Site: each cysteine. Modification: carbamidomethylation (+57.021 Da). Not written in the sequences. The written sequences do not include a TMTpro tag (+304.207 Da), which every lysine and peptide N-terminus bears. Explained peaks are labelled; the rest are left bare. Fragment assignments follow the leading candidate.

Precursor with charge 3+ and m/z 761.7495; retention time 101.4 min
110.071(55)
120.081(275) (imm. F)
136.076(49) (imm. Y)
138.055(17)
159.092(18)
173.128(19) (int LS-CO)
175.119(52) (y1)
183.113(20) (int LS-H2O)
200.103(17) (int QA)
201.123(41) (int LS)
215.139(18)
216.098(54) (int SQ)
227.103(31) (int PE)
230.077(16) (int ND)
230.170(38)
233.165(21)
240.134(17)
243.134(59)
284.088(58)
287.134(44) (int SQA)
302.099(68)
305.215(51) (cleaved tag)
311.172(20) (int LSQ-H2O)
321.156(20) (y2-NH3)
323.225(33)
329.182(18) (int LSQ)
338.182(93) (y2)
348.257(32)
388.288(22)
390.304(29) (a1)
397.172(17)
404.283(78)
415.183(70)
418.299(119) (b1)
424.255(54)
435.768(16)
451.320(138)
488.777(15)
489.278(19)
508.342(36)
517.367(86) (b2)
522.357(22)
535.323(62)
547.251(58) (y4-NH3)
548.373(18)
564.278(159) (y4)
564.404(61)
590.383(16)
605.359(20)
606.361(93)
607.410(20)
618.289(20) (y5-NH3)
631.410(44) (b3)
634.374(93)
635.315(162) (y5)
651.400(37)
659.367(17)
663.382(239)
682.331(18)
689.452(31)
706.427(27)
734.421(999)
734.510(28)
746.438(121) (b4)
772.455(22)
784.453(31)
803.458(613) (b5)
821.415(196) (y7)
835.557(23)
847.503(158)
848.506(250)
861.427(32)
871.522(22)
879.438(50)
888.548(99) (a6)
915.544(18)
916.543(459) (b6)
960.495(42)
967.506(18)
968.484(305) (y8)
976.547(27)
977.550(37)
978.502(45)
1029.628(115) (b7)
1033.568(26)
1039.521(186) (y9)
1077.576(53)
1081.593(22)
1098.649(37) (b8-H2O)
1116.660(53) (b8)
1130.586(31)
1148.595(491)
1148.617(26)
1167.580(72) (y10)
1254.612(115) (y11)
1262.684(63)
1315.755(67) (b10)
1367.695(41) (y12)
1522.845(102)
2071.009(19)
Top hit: LVNDGILSQAFSVAPEYR 99%
Modified residues: only the fixed ones; Elemental formula: C97[13C]7H164N24[15N]2O31; Calculated monoisotopic mass: 2282.2231 Da; Error: +1.5 ppm; Matched intensity: 48%; Backbone bonds with an ion: 15 of 17; From protein: Diacylglycerol lipase-beta (Daglb, P0C1S9); Species: Rattus norvegicus

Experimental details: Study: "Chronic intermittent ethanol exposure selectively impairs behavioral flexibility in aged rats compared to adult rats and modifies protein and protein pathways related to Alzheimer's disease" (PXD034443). Sample species: Rattus norvegicus. Sample details: material: hippocampus; time: young adult (8 weeks old at start); tmt mix: ethanol gavage and water gavage rats; fraction: 9. Protein digestion was performed with trypsin. The measurements were made on Q Exactive HF.